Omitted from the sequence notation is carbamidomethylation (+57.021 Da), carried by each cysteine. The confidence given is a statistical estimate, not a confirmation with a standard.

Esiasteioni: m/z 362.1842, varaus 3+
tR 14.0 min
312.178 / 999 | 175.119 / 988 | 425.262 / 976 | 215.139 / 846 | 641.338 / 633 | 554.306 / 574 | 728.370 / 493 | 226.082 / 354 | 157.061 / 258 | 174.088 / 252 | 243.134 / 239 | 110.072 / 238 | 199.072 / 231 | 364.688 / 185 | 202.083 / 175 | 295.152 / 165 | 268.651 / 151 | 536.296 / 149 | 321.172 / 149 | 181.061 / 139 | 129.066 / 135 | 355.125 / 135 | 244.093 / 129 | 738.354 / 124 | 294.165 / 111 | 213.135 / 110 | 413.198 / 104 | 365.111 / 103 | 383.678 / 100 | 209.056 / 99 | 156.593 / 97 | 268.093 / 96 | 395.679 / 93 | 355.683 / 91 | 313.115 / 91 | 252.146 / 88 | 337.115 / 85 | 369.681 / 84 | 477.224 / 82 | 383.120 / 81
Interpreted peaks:
175.12,y1+
312.18,y2+
156.59,y2++
425.26,y3+
213.14,y3++
554.31,y4+
641.34,y5+
321.17,y5++
728.37,y6+
364.69,y6++
243.13,b2+
295.15,y2-NH3+
536.30,y4-H2O+
268.65,y4-H2O++
355.68,y6-H2O++
413.20,y7-NH3++
477.22,y8-H2O++
215.14,a2+
174.09,int. NS-CO
202.08,int. NS
226.08,int. EN-H2O
244.09,int. EN
110.07,immonium H
Sequences that fit:
  LENSSELHR (confident)
Modifications: none
Elemental formula: C44H73N15O17
Calculated mass: 1083.5309 Da
Mass error: -0.1 ppm
Cleavages seen: 7 of 8
Precursor neutral mass: 1083.531 Da
Order taken from the database: L1-E2

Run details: Sample conditions: run type: standard. Acquired with HCD fragmentation. These are synthetic peptides, not a digest.